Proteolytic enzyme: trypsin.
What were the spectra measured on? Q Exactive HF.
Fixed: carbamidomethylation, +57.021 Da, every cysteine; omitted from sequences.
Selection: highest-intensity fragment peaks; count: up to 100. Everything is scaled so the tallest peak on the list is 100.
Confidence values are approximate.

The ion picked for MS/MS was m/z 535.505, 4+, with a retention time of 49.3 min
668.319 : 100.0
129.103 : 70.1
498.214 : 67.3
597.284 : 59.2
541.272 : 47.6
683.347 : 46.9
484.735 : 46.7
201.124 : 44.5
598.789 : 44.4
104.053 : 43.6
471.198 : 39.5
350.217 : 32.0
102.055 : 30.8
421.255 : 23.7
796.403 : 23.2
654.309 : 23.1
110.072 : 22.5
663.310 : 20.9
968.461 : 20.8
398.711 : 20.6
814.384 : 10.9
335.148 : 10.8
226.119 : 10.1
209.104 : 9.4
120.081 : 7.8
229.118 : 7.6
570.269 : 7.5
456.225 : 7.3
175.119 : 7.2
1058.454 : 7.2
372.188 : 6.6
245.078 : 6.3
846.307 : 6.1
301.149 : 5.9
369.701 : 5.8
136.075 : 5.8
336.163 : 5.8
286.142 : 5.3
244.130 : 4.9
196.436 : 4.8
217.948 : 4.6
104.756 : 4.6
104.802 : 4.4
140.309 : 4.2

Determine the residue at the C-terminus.
Arginine, i.e. R.

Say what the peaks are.
175.119 = y1 +R; 335.148 = y2 +C; 498.214 = y3 +Y; 597.284 = y4 +V; 668.319 = y5 +A; 796.403 = y6 +K; 398.711 = y6^2+; 456.225 = y7^2+ +D; 968.461 = y8 +G; 484.735 = y8^2+; 541.272 = y9^2+ +L; 598.789 = y10^2+ +D; 663.310 = y11^2+ +E; 350.217 = b3 +IVH; 421.255 = b4 +A; 683.347 = b6 +FD; 814.384 = b7 +M; 1058.454 = b9 +ED; 654.309 = y11-18^2+; 201.124 = int. DL-28; 209.104 = int. HA; 229.118 = int. DL; 244.130 = int. DK; 245.078 = int. ED; 286.142 = int. DLG; 301.149 = int. GDK; 372.188 = int. GDKA; 471.198 = int. HAFD; 102.055 = imm(E); 104.053 = imm(M); 110.072 = imm(H); 120.081 = imm(F); 136.075 = imm(Y)

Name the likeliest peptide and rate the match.
IVHAFDMEDLGDKAVYCR
Probability: 99%

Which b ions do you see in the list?
b3, b4, b6, b7 and b9.

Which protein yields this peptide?
CDGSH iron-sulfur domain-containing protein 1 (CISD1, Q9NZ45), residues 56 to 73.

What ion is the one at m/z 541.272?
m/z 541.272 is assigned as y9^2+, that is, the last 9 residues (LGDKAVYCR), charge 2+.

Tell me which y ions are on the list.
y1, y2, y3, y4, y5, y6, y7, y8, y9, y10 and y11.